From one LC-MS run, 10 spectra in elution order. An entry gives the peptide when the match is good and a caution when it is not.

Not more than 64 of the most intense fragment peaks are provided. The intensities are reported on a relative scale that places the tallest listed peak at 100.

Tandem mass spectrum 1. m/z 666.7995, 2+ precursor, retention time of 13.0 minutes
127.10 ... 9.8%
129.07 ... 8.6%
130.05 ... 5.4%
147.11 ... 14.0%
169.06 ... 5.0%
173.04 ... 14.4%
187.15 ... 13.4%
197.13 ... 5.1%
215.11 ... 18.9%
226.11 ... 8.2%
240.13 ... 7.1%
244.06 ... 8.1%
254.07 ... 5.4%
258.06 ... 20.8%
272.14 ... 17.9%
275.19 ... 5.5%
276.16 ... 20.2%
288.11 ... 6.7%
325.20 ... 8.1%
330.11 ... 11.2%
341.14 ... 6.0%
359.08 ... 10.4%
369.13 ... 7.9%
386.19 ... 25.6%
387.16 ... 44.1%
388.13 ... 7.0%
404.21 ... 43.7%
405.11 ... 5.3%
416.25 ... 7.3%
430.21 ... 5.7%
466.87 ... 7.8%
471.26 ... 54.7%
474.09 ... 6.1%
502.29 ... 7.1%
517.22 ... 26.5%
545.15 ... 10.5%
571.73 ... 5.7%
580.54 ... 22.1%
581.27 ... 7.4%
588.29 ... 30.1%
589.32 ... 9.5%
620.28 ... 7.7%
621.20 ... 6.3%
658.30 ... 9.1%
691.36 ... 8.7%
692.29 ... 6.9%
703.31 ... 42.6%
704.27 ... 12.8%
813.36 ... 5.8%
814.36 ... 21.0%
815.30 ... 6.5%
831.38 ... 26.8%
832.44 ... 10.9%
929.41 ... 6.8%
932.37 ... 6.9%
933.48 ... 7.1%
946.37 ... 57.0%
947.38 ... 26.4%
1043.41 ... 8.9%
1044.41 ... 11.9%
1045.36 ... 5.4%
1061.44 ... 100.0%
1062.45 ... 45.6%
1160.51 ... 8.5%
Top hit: GDVN[+0.9840]DQDAIQEK (prob. 90%)
Calculated monoisotopic mass: 1331.5841 Da
Protein match: Myotilin (MYOT, Q9UBF9)
Ion assignments: 129.07 y1-H2O; 147.11 y1; 173.04 b2; 244.06 a3; 254.07 b3-H2O; 258.06 y2-H2O; 272.14 b3; 276.16 y2; 359.08 a4; 369.13 b4-H2O; 386.19 y3-H2O; 387.16 b4; 388.13 b4 M+1; 404.21 y3; 405.11 y3 M+1; 416.25 y7++; 474.09 a5; 502.29 b5; 517.22 y4; 571.73 y10-H2O++; 588.29 y5; 589.32 y5 M+1; 703.31 y6; 704.27 y6 M+1; 813.36 y7-H2O; 814.36 y7-NH3; 815.30 y7-NH3 M+1; 831.38 y7; 832.44 y7 M+1; 946.37 y8; 947.38 y8 M+1; 1043.41 y9-H2O; 1044.41 y9-NH3; 1045.36 y9-NH3 M+1; 1061.44 y9; 1062.45 y9 M+1; 1160.51 y10

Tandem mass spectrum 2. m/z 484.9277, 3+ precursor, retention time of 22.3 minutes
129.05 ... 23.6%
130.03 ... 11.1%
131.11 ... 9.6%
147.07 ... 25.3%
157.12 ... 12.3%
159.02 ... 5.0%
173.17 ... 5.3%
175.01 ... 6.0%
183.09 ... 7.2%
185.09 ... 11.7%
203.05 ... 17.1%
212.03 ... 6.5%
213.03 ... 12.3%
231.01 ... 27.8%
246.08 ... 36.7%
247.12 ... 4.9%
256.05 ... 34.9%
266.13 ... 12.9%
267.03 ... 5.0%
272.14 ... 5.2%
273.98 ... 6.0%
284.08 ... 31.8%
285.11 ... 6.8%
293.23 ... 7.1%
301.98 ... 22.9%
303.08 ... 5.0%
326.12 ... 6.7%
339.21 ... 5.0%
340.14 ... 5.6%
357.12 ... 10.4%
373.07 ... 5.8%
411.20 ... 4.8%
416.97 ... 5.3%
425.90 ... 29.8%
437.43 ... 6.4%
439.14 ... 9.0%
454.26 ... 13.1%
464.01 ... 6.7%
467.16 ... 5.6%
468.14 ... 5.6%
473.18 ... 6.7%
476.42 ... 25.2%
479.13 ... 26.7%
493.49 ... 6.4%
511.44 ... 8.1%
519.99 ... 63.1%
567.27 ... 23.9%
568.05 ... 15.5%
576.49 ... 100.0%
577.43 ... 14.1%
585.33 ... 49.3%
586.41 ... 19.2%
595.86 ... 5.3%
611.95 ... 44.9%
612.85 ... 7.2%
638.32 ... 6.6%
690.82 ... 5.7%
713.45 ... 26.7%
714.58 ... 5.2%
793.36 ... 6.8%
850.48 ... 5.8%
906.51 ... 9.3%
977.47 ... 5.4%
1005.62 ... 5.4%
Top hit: [+27.9949]-DSALSTHKPIEVK (prob. 75%); alternatively DS[+27.9949]ALSTHKPIEVK (prob. 10%)
Ion assignments (best match): 129.05 y1-H2O; 147.07 y1; 203.05 a2; 213.03 b2-H2O; 231.01 b2; 246.08 y2; 273.98 a3; 284.08 b3-H2O or y7+++; 301.98 b3 or b6++; 357.12 y6++ or y3-H2O; 425.90 y7++ or b8-H2O++; 476.42 y8++; 479.13 p-H2O+++; 519.99 y9++; 567.27 y5-H2O or y10-H2O++; 576.49 y10++; 585.33 y5; 586.41 y5 M+1; 611.95 y11++; 713.45 y6; 714.58 y6 M+1; 850.48 y7

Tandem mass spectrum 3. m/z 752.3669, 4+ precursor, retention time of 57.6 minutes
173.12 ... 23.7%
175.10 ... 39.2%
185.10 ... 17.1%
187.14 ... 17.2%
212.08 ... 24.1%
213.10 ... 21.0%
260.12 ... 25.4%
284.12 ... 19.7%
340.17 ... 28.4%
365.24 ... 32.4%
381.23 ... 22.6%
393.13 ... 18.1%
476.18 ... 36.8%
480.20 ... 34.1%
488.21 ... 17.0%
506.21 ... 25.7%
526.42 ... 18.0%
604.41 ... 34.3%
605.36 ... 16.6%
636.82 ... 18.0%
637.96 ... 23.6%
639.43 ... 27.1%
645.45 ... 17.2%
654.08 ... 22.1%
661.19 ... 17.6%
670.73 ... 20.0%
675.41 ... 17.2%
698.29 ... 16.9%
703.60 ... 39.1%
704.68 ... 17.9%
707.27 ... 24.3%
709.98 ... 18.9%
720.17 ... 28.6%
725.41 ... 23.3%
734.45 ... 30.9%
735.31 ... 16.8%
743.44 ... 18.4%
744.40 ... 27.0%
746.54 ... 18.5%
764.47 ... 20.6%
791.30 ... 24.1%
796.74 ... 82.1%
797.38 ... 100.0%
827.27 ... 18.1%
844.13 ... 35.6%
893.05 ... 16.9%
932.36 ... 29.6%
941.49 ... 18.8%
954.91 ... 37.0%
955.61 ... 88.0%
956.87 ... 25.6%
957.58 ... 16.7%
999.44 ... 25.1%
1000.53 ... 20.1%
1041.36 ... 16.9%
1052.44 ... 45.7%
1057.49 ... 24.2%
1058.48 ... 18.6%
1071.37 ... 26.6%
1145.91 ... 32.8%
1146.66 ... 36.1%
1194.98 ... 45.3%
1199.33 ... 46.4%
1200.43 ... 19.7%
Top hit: ATGYILPPDAVPFVHAHHC[+47.9847]NDVQSELK (prob. 35%)
Ion assignments: 173.12 b2; 212.08 b3-H2O; 260.12 y2; 393.13 b4; 476.18 y4; 488.21 b5-H2O; 506.21 b5; 604.41 y5; 605.36 y5 M+1; 698.29 b7-H2O; 703.60 y6; 704.68 y6 M+1; 764.47 y20+++; 796.74 y21+++; 932.36 y8; 954.91 y16++; 999.44 b10; 1000.53 b10 M+1; 1145.91 y20++; 1194.98 y21++

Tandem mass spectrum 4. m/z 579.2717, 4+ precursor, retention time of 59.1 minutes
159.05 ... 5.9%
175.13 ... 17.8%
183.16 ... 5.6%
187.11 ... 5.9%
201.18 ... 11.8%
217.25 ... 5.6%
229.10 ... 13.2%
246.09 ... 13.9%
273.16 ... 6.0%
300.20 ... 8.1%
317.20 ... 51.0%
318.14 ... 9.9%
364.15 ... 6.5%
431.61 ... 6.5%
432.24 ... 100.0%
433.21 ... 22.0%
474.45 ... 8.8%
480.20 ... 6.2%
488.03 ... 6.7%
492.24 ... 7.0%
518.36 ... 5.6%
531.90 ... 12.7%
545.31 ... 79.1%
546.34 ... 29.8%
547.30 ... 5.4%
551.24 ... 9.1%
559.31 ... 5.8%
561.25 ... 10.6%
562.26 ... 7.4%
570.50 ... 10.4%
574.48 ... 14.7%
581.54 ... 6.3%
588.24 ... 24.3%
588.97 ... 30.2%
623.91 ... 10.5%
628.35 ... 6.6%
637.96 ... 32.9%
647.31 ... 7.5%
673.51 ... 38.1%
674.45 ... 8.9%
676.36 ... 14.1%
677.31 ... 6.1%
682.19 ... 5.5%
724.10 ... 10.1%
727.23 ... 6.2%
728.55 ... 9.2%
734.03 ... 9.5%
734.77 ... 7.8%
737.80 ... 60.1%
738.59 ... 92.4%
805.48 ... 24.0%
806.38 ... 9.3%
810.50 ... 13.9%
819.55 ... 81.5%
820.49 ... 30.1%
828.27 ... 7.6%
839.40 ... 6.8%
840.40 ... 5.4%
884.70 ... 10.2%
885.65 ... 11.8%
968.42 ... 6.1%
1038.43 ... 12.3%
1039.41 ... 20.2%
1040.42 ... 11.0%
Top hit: LDNC[+57.0215]HSTPLHVAEYMLDAAR as its M+1 isotope (prob. 80%)
Ion assignments: 159.05 y3++; 175.13 y1; 201.18 a2; 229.10 b2; 246.09 y2; 273.16 y5++; 300.20 y3-NH3; 317.20 y3; 364.15 b6++; 432.24 y4; 433.21 y4 M+1; 545.31 y5; 546.34 y5 M+1; 561.25 y10-NH3++ or y10-H2O++; 574.48 p-H2O++++; 588.24 b10++; 637.96 b11++; 673.51 b12++; 676.36 y6; 677.31 y6 M+1; 727.23 b6; 734.03 y19+++; 737.80 b13++; 810.50 b14-H2O++; 819.55 b14++; 828.27 b7; 839.40 y7; 884.70 b15++; 968.42 y8; 1038.43 b9; 1039.41 y9; 1040.42 y9 M+1

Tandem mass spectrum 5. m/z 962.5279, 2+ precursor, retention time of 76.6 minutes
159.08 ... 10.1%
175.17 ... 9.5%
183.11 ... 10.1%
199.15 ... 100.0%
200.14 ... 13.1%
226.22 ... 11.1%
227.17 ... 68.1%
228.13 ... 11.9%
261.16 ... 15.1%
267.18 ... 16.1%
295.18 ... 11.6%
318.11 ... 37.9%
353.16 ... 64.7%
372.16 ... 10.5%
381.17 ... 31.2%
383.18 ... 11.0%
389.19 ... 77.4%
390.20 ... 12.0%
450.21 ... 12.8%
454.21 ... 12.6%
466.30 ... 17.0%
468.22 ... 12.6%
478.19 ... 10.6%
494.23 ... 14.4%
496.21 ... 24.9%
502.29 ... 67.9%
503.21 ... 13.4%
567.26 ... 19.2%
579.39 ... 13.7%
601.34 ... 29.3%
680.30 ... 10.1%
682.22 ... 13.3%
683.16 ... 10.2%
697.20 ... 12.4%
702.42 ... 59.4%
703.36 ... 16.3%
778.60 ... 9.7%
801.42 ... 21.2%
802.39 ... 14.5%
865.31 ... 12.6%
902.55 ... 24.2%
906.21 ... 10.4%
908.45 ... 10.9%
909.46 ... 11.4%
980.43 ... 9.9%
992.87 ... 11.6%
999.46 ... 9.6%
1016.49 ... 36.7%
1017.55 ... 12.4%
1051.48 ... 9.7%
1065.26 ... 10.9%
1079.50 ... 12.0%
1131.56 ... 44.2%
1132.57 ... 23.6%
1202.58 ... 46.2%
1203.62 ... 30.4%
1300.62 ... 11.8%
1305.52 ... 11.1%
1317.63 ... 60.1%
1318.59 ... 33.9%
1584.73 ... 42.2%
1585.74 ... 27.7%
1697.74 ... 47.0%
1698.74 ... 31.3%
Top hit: IILD[-18.0106]GLDADNTVTVIAGNK (prob. 85%)
Calculated monoisotopic mass: 1923.0313 Da
Protein match: Myosin-binding protein C, slow-type (MYBPC1, Q00872)
Ion assignments: 199.15 a2; 227.17 b2; 261.16 y2; 318.11 y3; 372.16 y4-NH3; 389.19 y4; 390.20 y4 M+1; 466.30 a5; 494.23 b5; 502.29 y5; 503.21 y5 M+1; 579.39 a6; 601.34 y6; 702.42 y7; 703.36 y7 M+1; 801.42 y8; 902.55 y9; 906.21 y18++; 908.45 b9; 999.46 y10-NH3; 1016.49 y10; 1017.55 y10 M+1; 1131.56 y11; 1132.57 y11 M+1; 1202.58 y12; 1203.62 y12 M+1; 1300.62 y13-NH3; 1317.63 y13; 1318.59 y13 M+1; 1584.73 y16; 1585.74 y16 M+1; 1697.74 y17; 1698.74 y17 M+1

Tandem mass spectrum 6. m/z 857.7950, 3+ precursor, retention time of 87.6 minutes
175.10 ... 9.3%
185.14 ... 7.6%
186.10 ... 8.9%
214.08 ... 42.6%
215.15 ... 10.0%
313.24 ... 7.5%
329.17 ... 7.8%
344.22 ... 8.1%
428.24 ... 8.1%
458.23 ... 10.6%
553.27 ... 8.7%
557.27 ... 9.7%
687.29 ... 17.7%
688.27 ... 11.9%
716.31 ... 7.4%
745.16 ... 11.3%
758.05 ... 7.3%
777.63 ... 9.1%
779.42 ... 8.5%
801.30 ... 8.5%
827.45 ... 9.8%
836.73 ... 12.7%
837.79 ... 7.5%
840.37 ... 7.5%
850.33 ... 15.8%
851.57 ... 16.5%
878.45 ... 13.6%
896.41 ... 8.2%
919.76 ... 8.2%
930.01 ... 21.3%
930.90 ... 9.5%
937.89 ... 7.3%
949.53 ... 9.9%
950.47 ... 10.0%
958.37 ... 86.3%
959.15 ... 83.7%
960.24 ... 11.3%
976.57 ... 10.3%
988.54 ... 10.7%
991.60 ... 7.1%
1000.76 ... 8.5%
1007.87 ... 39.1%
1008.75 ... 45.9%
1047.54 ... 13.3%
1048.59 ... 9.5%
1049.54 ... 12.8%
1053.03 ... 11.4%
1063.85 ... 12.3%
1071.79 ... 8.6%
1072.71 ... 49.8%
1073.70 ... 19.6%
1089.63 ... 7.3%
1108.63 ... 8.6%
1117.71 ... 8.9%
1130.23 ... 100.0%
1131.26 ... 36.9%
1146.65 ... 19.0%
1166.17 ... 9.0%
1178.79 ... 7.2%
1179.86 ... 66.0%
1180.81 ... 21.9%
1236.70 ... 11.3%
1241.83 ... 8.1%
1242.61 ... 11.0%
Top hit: VNVDEVGGEALGRLLVVYPWTQ[+0.9840]R (prob. 50%)
Ion assignments: 175.10 y1; 186.10 a2; 214.08 b2; 313.24 b3; 428.24 b4; 557.27 b5; 716.31 y11++; 745.16 y12++; 801.30 y13++; 851.57 y6; 930.01 y16++; 950.47 y7; 958.37 y17++; 1007.87 y18++; 1049.54 y8; 1072.71 y19++; 1130.23 y20++; 1179.86 y21++; 1236.70 y22++

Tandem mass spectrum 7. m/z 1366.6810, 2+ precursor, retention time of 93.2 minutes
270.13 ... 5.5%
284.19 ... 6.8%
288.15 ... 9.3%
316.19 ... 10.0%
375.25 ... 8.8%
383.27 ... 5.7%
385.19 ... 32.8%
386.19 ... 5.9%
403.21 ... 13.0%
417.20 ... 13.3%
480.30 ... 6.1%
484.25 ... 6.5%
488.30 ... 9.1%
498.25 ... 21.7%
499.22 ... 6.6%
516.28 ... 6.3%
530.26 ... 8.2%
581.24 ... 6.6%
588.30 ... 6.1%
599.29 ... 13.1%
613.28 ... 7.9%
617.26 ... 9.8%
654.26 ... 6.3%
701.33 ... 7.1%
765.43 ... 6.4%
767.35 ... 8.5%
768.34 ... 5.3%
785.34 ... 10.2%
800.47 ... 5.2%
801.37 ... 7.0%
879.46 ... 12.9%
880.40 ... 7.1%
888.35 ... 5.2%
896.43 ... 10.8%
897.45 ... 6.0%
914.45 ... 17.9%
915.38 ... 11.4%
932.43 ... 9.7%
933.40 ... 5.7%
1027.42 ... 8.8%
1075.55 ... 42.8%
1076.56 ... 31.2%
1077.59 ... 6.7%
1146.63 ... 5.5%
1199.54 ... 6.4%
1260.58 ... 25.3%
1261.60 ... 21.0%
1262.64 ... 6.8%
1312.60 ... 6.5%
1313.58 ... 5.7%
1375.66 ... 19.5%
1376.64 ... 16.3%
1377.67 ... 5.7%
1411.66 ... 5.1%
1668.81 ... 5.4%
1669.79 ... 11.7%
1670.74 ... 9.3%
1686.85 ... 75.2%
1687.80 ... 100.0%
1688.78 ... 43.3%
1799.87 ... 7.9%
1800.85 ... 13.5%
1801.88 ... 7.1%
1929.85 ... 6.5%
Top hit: DSVTITWEIPTIDGGAPVNNYIVEK as its M+1 isotope (prob. 15%); alternatively DSVTITWEIPTIDGGAPVN[+0.9840]NYIVEK (prob. 10%)
Ion assignments (best match): 284.19 b3-H2O; 375.25 y3; 385.19 b4-H2O; 386.19 b4-H2O M+1; 403.21 b4; 488.30 y4; 498.25 b5-H2O; 516.28 b5; 599.29 b6-H2O; 617.26 b6; 765.43 y6; 785.34 b7-H2O; 879.46 y7; 880.40 y7 M+1; 914.45 b8-H2O; 915.38 b8-H2O M+1; 932.43 b8; 933.40 b8 M+1; 1027.42 b9-H2O; 1075.55 y9; 1076.56 y9 M+1; 1146.63 y10; 1260.58 y12; 1261.60 y12 M+1; 1375.66 y13; 1376.64 y13 M+1; 1668.81 y16-H2O; 1669.79 y16-NH3; 1670.74 y16-NH3 M+1; 1686.85 y16; 1799.87 y17

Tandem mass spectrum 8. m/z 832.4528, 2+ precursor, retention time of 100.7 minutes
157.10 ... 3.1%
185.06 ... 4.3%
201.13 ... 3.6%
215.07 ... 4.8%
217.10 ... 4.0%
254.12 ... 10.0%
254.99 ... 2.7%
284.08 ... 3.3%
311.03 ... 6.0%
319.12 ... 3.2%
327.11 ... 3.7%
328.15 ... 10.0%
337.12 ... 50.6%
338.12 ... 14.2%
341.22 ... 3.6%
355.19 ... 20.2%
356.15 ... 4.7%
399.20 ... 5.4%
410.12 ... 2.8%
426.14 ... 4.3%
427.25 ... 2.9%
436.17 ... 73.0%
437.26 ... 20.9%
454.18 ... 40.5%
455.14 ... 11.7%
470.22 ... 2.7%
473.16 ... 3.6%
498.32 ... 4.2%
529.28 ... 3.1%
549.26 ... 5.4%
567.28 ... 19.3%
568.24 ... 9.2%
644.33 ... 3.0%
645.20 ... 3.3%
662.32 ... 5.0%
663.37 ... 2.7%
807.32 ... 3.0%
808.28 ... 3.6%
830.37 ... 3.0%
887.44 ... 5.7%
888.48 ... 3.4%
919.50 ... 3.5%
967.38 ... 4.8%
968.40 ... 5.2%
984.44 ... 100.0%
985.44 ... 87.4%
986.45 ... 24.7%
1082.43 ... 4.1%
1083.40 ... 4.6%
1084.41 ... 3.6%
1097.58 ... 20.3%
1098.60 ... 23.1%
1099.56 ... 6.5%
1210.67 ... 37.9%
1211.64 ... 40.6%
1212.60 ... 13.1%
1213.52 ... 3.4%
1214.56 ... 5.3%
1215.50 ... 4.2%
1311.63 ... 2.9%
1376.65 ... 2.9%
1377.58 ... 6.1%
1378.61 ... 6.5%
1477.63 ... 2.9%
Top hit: [+27.9949]-PQTVILPGPAPWGFR (prob. 85%)
Calculated monoisotopic mass: 1662.8882 Da
Protein match: PDZ and LIM domain protein 3 (PDLIM3, Q53GG5)
Ion assignments: 157.10 y1-H2O; 254.12 b2; 327.11 a3; 337.12 b3-H2O; 355.19 b3; 356.15 b3 M+1; 426.14 a4; 436.17 b4-H2O; 454.18 b4; 455.14 b4 M+1; 567.28 b5; 568.24 b5 M+1; 644.33 y5-H2O; 830.37 y7; 887.44 y8; 888.48 y8 M+1; 967.38 y9-NH3; 984.44 y9; 1097.58 y10; 1099.56 b11; 1210.67 y11

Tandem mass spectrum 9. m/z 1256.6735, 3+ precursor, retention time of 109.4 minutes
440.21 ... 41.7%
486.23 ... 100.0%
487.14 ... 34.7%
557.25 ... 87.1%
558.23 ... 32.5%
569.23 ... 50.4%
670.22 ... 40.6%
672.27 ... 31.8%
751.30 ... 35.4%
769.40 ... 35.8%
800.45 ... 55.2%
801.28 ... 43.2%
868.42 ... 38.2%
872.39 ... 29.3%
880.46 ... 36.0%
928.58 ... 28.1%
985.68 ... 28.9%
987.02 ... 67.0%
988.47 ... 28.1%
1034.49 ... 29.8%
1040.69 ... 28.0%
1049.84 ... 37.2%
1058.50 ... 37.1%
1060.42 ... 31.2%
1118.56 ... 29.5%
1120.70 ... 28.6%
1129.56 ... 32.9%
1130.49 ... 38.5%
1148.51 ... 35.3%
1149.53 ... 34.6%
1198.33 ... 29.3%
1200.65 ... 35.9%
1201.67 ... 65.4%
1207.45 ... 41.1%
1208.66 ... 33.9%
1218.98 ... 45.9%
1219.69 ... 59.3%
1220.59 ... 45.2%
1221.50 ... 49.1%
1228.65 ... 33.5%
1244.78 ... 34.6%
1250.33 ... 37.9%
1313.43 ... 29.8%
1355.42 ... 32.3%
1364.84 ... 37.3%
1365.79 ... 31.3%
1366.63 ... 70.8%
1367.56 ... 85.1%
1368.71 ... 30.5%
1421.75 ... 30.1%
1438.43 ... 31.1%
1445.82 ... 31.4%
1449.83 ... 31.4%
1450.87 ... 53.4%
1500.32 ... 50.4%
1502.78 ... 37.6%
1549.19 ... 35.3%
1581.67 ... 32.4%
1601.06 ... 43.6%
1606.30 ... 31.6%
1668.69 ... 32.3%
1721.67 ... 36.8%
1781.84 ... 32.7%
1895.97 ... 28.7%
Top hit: DPLNETVVGLYQKSSLKLLSTLFAN[+0.9840]YAGADAPIEK as its M+1 isotope (prob. 55%); alternatively DPLNETVVGLYQKSSLKLLSTLFANYAGADAPIEK as its M+2 isotope (prob. 35%)
Protein match: Myosin-7 (MYH7, P12883)
Ion assignments (best match): 440.21 b4; 486.23 y4; 487.14 y4 M+1; 557.25 y5; 558.23 y5 M+1; 569.23 b5; 670.22 b6; 672.27 y6; 751.30 b7-H2O; 769.40 b7; 800.45 y8; 868.42 b8; 1034.49 y10; 1149.53 y11; 1200.65 b22++; 1201.67 b11; 1219.69 y23++; 1220.59 y12; 1250.33 p-H2O+++; 1367.56 y13; 1368.71 y13 M+1; 1421.75 y26++; 1549.19 y29++; 1581.67 y15; 1606.30 b30++; 1668.69 y16; 1721.67 y32++; 1781.84 y17

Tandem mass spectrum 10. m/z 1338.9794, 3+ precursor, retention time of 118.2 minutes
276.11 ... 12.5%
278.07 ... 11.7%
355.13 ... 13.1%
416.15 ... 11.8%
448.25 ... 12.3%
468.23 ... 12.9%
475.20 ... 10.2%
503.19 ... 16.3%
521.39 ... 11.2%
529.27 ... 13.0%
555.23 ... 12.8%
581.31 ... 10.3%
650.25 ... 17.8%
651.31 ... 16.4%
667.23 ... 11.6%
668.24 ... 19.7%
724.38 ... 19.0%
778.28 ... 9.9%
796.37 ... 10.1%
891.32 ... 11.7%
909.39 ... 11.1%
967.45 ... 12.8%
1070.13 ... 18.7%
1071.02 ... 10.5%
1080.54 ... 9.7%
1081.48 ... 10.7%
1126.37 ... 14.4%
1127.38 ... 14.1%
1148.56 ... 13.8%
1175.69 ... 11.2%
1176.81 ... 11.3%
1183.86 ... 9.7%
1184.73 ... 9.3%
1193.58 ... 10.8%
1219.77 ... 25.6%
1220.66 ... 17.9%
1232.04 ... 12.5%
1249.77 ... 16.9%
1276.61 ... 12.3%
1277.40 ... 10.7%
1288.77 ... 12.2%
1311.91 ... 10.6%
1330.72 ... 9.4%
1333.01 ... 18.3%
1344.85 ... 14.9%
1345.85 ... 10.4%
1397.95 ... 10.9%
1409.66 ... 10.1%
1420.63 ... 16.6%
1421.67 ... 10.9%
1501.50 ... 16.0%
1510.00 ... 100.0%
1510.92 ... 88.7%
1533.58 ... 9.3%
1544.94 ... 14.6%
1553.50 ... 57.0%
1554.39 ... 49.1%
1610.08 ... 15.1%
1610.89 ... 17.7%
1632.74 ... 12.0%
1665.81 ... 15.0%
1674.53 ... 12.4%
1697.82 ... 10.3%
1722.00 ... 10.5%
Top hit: EEDFM[+15.9949]QLSPQELISVISNDSLNVEKEEAVFEAVMK as its M+1 isotope (prob. 30%); alternatively EEDFM[+15.9949]QLSPQELISVISN[+0.9840]DSLNVEKEEAVFEAVMK (prob. 20%); alternatively EEDFM[+15.9949]QLSPQELISVISNDSLN[+0.9840]VEKEEAVFEAVMK (prob. 20%); alternatively EEDFM[+15.9949]QLSPQ[+0.9840]ELISVISNDSLNVEKEEAVFEAVMK (prob. 10%)
Ion assignments (best match): 278.07 y2; 448.25 y4; 503.19 b4-H2O; 650.25 b5-H2O; 668.24 b5; 724.38 y6; 778.28 b6-H2O; 796.37 b6; 891.32 b7-H2O; 909.39 b7; 1070.13 y19++; 1219.77 y22++; 1276.61 y23++; 1409.66 y12; 1510.00 y27++; 1553.50 y28++; 1610.08 y29++

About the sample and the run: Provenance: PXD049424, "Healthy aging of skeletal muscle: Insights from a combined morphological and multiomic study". Material from Homo sapiens was analysed. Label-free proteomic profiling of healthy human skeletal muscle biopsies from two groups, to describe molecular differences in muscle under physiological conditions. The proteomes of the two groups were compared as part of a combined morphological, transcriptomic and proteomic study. Recorded for this sample: material: skeletal muscle biopsy; clinical group: healthy (no neuromuscular disorder); extract: whole tissue protein lysate, tryptic digest. Protease for the digest: trypsin. Spectra were recorded on Orbitrap Fusion Lumos using HCD fragmentation. Expect fragment mass errors of up to 0.5 m/z.